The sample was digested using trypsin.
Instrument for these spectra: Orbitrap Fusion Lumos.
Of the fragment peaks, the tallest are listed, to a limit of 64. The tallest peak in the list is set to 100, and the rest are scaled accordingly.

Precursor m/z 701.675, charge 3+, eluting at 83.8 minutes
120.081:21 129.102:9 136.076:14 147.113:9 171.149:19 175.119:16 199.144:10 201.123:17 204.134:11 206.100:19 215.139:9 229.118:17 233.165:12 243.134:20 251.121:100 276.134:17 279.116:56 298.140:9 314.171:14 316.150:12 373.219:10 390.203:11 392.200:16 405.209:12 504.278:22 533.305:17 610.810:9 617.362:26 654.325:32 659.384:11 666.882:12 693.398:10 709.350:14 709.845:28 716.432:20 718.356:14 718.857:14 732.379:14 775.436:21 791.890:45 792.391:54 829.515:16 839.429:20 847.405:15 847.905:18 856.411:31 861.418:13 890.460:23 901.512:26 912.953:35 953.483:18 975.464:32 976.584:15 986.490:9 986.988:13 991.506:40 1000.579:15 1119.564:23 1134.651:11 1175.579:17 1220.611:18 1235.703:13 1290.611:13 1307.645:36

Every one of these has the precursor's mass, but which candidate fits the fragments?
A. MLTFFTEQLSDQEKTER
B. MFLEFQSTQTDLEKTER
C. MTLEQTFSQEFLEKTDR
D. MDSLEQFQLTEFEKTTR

B, peptide MFLEFQSTQTDLEKTER. Counting the matched b and y ions gives 4 for A, 18 for B, 2 for C and 2 for D.

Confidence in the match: 99%
Peak assignments: a2 (251.121), b2 (279.116), y13^2+ M+1 (792.391), y13^2+ (791.890), y8 (991.506), y11 (1307.645), y15^2+ (912.953), y11^2+ (654.325), y14^2+ (856.411), y12-NH3^2+ (709.845), y9 (1119.564), y7 (890.460), y6 (775.436), immonium F (120.081), int. LE (243.134), y10 (1220.611), y14-NH3^2+ (847.905), int. FQ (276.134), int. DL-CO (201.123), y4 (533.305), int. DL (229.118), y1 (175.119), b3 (392.200), y14-H2O^2+ (847.405), y12^2+ M+1 (718.857), y12^2+ (718.356), y12-H2O^2+ (709.350), y16^2+ M+1 (986.988), y11-NH3 (1290.611), y3 (405.209), int. FLE (390.203), y16^2+ (986.490), y10^2+ (610.810), int. LE-CO (215.139)